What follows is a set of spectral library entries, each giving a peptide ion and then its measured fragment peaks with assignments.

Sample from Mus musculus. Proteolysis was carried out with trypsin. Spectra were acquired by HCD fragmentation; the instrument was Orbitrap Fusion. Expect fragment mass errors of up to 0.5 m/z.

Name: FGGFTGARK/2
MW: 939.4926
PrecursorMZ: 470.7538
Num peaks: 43
120.2 57
129.1 24 y1-18
130.1 14
136.1 18
147.0 21 y1
177.1 46 a2
203.1 10
205.0 46 b2
226.1 46
246.2 24
262.1 49 b3
266.5 9
325.2 28
340.3 12 y6^2+
368.8 33 y7^2+
381.1 25 a4
388.4 13
397.2 52 y8^2+
404.2 18
431.2 55 y4
453.3 18
461.5 11 precursor-18^2+
515.2 9
516.4 7
532.3 93 y5
533.3 20 y5 iso1
573.7 13
584.4 11
603.5 11
615.4 11
624.0 11
648.6 14
665.3 13
679.4 21 y6
736.4 55 y7
737.4 14 y7 iso1
776.3 9 b8-18
793.4 100 y8
794.4 35
795.3 7
810.3 1
812.3 4
835.4 1
Chance of being right: 0.99

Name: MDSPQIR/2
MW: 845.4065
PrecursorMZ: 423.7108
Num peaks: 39
129.1 7
130.1 7
147.1 6
174.1 16
175.1 24 y1
199.2 4
201.1 20
219.1 21 a2
226.1 8
247.1 34 b2
257.2 28 y4^2+
288.2 10 y2
300.7 5 y5^2+
312.9 3
334.1 6 b3
339.1 3
398.2 4 y3-18
399.2 5 y3-17
415.0 3
416.2 13 y3
476.8 4
496.3 9 y4-17
511.3 3
513.3 64 y4
514.2 11 y4 iso1
570.3 4
582.3 4 y5-18
583.3 6 y5-17
600.3 100 y5
601.3 22 y5 iso1
602.3 1
654.2 1 b6-18
697.3 17 y6-18
698.3 6
707.3 1
715.3 83 y6
716.3 21 y6 iso1
717.4 2
725.3 4
Chance of being right: 0.99

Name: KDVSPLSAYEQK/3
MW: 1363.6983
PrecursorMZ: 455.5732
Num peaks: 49
129.1 31 y1-18
130.1 10
131.1 15
136.1 45 immonium Y
147.2 16 y1
157.1 10
240.1 16
250.2 30
257.1 21 y2-18
258.1 39 y2-17
275.2 35 y2
293.2 14
331.1 10
341.1 15
368.3 10
369.1 13
376.8 12
386.2 31 y3-18
404.2 20 y3
412.2 59 b4-18
413.2 15
430.2 91 b4
431.2 18 b4 iso1
509.2 17 b5-18
527.3 65 b5
528.3 13 b5 iso1
541.4 6
567.2 62 y4
568.2 16 y4 iso1
612.4 6 a6
622.4 4 b6-18
638.3 37 y5
639.2 10 y5 iso1
640.3 24 b6
641.3 8 b6 iso1
707.3 8 y6-18
708.3 8 y6-17
709.3 15
725.3 100 y6
726.3 32 y6 iso1
727.3 13
804.4 1
820.4 4 y7-18
821.4 2 y7-18 iso1
838.3 7 y7
839.4 2 y7 iso1
917.5 3 y8-18
918.5 1 y8-18 iso1
935.5 1 y8
Chance of being right: 0.99

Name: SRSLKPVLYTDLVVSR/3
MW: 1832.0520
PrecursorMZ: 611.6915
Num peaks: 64
120.2 46
129.1 45
136.0 73 immonium Y
169.1 46
185.1 23
197.1 27
227.1 16 b2-17
244.1 23 b2
249.1 17
277.1 19
283.1 88
284.2 27
311.1 25
335.3 29 b6^2+
355.0 29
356.0 33
370.9 55
384.8 55 b7^2+
427.3 66
428.2 28
441.3 41 b8^2+
444.2 17 b4
460.2 24 y4
466.3 15
508.7 37
522.6 21
572.3 48 b5
573.3 61 y5
575.3 20
595.5 27
628.6 31
681.2 35
685.4 35
688.4 52 y6
713.3 16
725.3 26
736.5 17
768.4 18 b7
789.4 77 y7
790.4 42 y7 iso1
808.4 14
809.3 18
810.4 37
811.4 31
843.6 11
881.4 13 b8
911.4 96
912.4 53
934.4 13 y8-18
942.8 21
952.4 100 y8
953.4 35 y8 iso1
1047.5 9 y9-18
1065.5 49 y9
1066.5 29 y9 iso1
1074.5 11
1075.5 13
1080.3 6
1109.2 4
1124.4 4
1128.4 4
1139.0 4
1261.7 4 y11
1425.8 10
Chance of being right: 0.99

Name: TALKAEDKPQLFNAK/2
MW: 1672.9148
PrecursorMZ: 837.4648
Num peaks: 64
129.0 100 y1-18
145.0 8 a2
147.0 13 y1
173.0 36 b2
175.1 9
185.0 8
204.1 10
209.2 11
218.1 14 y2
219.0 9
242.2 32
286.1 17 b3
313.2 14
315.1 18 y3-17
332.3 35 y3
357.2 11
373.1 9
414.2 21 b4
444.1 8
467.1 18 b5-18
479.3 23 y4
485.4 32 b5
493.1 9
504.2 8
572.3 11
587.5 8
596.2 10 b6-18
614.5 21 b6
649.9 11
679.6 11
685.7 14
686.7 11
695.0 28 y12^2+
729.1 39 b7 or b13^2+
730.1 25
751.4 28 y13^2+
767.1 62
773.5 32
797.3 30
817.4 93 y7
829.0 46
831.9 21
857.3 40 b8
901.7 15
910.5 12
945.4 34 y8
1018.6 15
1032.5 28
1043.5 13 y9-17
1060.5 31 y9
1080.4 11
1082.6 10 b10
1116.5 9
1155.5 21
1171.5 11 y10-18
1172.6 12 y10-17
1189.4 23 y10
1190.5 16 y10 iso1
1242.8 9
1260.5 74 y11
1261.6 35 y11 iso1
1342.7 18 b12
1388.8 14 y12
1390.0 9 y12 iso1
Chance of being right: 0.99

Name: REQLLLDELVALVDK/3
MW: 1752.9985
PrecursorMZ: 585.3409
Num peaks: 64
129.1 8 a1 or y1-18
130.1 8
147.1 14 y1
157.1 10
171.1 11
185.2 19
213.0 6
215.2 8
229.1 22
245.0 30 y2-17
262.1 31 y2
284.2 16
320.7 7 b5^2+
328.1 6
342.2 9
358.1 17
361.2 36 y3
388.1 8
414.2 23 b3
425.6 8 b7-18^2+
434.6 7
455.1 6
474.2 26 y4
499.5 18 b8^2+
507.1 9
527.1 75 b4
528.1 33 b4 iso1
545.3 73 y5
546.3 11 y5 iso1
605.6 11 b10^2+ or y11-18^2+
612.3 19 a5
640.3 100 b5
641.3 47 b5 iso1
644.3 100 y6
645.4 22 y6 iso1
711.5 4
725.4 8 a6
753.4 38 b6
754.4 14 b6 iso1
757.4 37 y7
758.4 11 y7 iso1
813.3 4
840.7 4
868.4 55 b7
869.4 19 b7 iso1
886.4 17 y8
887.4 9 y8 iso1
969.5 7 a8
979.7 4
983.5 5 y9-18
997.5 96 b8
998.4 44 b8 iso1
999.5 3
1000.2 2
1001.5 41 y9
1002.6 16 y9 iso1
1082.9 3
1098.9 2
1110.6 28 b9
1111.5 15 b9 iso1
1114.5 20 y10
1115.7 8 y10 iso1
1209.6 2 b10
1228.6 2
Chance of being right: 0.99